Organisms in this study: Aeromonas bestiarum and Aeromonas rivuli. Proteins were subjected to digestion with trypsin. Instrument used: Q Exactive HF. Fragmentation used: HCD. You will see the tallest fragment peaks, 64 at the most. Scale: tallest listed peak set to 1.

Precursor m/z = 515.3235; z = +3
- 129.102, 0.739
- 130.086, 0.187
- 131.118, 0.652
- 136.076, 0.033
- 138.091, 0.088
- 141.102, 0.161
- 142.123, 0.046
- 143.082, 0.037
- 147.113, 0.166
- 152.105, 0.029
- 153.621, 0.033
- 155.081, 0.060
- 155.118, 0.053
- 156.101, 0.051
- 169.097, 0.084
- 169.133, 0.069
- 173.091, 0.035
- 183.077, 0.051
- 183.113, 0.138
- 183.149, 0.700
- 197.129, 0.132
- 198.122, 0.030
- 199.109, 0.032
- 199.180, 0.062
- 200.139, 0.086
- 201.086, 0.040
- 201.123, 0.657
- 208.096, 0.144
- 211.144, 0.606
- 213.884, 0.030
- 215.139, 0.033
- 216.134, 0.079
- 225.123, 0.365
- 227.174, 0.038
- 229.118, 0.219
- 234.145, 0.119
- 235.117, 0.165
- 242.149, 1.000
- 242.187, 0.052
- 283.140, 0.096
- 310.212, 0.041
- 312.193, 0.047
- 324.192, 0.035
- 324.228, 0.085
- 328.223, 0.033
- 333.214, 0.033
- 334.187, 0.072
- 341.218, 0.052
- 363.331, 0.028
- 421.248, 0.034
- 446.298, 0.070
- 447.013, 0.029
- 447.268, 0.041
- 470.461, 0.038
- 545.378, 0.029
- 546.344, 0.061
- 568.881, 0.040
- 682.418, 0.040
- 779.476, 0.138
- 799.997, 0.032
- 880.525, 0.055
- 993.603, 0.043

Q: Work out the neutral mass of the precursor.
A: Evaluating 3 × (m/z − 1.00728) gives 1542.949 Da.

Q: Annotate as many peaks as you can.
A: {"147.113": "y1 +K", "234.145": "y2 +S", "333.214": "y3 +V", "446.298": "y4 +I", "682.418": "y6 +HV", "779.476": "y7 +P", "880.525": "y8 +T", "993.603": "y9 +I", "242.149": "b2 +LQ", "341.218": "b3 +V", "129.102": "y1-H2O", "130.086": "y1-NH3", "216.134": "y2-H2O", "215.139": "y4-NH3++", "225.123": "b2-NH3", "324.192": "b3-NH3", "421.248": "b4-NH3", "310.212": "internal-VPL", "312.193": "internal-ITP", "324.228": "internal-PLI", "328.223": "internal-LIT", "334.187": "internal-PHV", "447.268": "internal-PHVI"}

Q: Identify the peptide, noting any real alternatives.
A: LQVPLITPHVIVSK
Certainty: firm
Other candidates: none